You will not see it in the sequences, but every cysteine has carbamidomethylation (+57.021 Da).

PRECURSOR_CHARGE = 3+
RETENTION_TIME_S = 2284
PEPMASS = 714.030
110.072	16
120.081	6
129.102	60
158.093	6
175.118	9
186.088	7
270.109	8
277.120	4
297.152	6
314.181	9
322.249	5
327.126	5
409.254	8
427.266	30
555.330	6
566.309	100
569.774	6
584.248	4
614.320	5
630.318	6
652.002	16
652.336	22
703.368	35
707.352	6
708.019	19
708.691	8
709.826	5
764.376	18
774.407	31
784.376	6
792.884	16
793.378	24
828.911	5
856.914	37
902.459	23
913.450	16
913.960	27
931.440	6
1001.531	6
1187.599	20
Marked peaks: 175.118 is y(1) | 566.309 is y(4) | 703.368 is y(5) | 774.407 is y(6) | 902.459 is y(7) | 1001.531 is y(8) | 1187.599 is y(10) | 764.376 is y(14) 2+ | 792.884 is y(15) 2+ | 856.914 is y(17) 2+ | 913.450 is y(18) 2+ | 158.093 is b(3) 2+ | 784.376 is y(15)-NH3 2+ | 708.019 is precursor-H2O 3+ | 186.088 is internal-GAG | 270.109 is internal-PGD | 110.072 is H immonium | 120.081 is F immonium | 793.378 is y(15) 2+ 13C | 913.960 is y(18) 2+ 13C
Top hit: ASRLGAGPGDAGEVQAHPFFR [99%]
Elemental formula: C94H142N30O28 | Theoretical neutral mass: 2139.0610 Da | Backbone bonds with an ion: 11 of 20 | Species: Homo sapiens | Measured neutral mass: 2139.068 Da | Order taken from the database: A1-R3, G5-A6, P8-A11, G12-E13, P18-F20

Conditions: The biological material was derived from Homo sapiens. The spectra were recorded with HCD fragmentation.